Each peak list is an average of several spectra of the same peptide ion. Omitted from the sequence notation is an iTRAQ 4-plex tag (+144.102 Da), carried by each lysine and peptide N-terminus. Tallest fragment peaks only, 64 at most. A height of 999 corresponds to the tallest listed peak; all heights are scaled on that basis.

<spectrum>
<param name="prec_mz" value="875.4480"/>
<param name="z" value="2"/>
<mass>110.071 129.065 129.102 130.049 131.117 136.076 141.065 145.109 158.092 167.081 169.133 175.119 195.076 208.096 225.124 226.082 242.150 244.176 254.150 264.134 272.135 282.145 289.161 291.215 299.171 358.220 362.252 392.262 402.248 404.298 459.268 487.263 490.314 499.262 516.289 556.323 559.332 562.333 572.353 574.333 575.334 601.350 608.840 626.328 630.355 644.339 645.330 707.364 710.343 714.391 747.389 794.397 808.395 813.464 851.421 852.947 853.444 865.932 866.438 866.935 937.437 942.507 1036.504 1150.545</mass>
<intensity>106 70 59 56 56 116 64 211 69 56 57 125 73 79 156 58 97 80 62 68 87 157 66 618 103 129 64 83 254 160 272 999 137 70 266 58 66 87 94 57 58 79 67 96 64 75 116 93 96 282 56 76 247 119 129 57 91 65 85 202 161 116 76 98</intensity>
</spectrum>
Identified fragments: 175.12 y1; 289.16 y2; 402.25 y3; 516.29 y4; 645.33 y5; 808.40 y6; 937.44 y7; 1036.50 y8; 1150.55 y9; 244.18 b1; 358.22 b2; 487.26 b3; 714.39 b5; 813.46 b6; 942.51 b7; 158.09 y1-17; 272.14 y2-17; 499.26 y4-17; 459.27 a3; 866.44 prec-18(2+); 866.94 prec-17(2+); 136.08 imm Y; 145.11 intact tag
Interpretation: VNEINVEYENINR
Assignment confidence: near certain, 99%
Mods: only the fixed ones
Calculated mass: 1748.8815 Da
Backbone bonds with an ion: 12 of 12
Stretches of unproven order: none

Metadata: Source species: Plasmodium falciparum. MS/MS fragmentation: HCD.